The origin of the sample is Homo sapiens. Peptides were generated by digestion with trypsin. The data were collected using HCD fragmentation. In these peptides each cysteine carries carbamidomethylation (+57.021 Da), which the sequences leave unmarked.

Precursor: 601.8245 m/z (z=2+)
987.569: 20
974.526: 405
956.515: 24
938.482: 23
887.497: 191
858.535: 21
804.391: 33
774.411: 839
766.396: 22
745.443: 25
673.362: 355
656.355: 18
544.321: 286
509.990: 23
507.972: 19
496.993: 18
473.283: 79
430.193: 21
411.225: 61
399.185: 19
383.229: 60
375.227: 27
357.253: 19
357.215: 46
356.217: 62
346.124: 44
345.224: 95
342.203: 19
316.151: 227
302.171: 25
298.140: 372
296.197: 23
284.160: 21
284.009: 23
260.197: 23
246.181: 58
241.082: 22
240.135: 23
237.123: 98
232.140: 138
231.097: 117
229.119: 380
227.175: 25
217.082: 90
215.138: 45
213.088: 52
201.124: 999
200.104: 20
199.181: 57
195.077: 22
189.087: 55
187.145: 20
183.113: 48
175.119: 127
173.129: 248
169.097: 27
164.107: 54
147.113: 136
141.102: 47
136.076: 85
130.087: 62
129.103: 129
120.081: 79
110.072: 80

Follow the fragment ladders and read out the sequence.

Charge 2+ and m/z 601.8245 put the neutral mass of the precursor at 1201.634 Da.

Reading from the C-terminal end, the y series starts at water plus a proton (19.018):
y1 175.119: +156.101 = R
y2 232.140: +57.021 = G
y3 345.224: +113.084 = L/I
y4 473.283: +128.059 = Q
y5 544.321: +71.038 = A
y6 673.362: +129.041 = E
y7 774.411: +101.049 = T
y8 887.497: +113.086 = L/I
y9 974.526: +87.029 = S
Difference between MH+ and the last y ion: 228.12 = possibly D + L/I, or E + V (order not shown)

b ladder (N-terminus first), start = proton (1.007):
b2 229.119: +228.112 = possibly D + L/I, or E + V, or M + P (order not shown)
b3 316.151: +87.032 = S

Putting the steps together: [228.112]SLTEAQLGR. This is not a full sequence. L = Leu or Ile.

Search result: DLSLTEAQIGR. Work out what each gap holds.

- DL: calculated 228.111, observed 228.112
Its calculated mass is 1201.630 Da, and the precursor gives 1201.634.

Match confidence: secure, 99%
Labelled peaks: 175.12 -> y1, 232.14 -> y2, 345.22 -> y3, 473.28 -> y4, 544.32 -> y5, 673.36 -> y6, 774.41 -> y7, 887.50 -> y8, 974.53 -> y9, 229.12 -> b2, 316.15 -> b3, 956.52 -> y9-18, 298.14 -> b3-18, 411.23 -> b4-18, 201.12 -> a2, 187.15 -> internal LT-28, 200.10 -> internal AQ, 213.09 -> internal TE-18, 215.14 -> internal LT, 231.10 -> internal TE, 284.16 -> internal SLT-18, 302.17 -> internal SLT, 430.19 -> internal TEAQ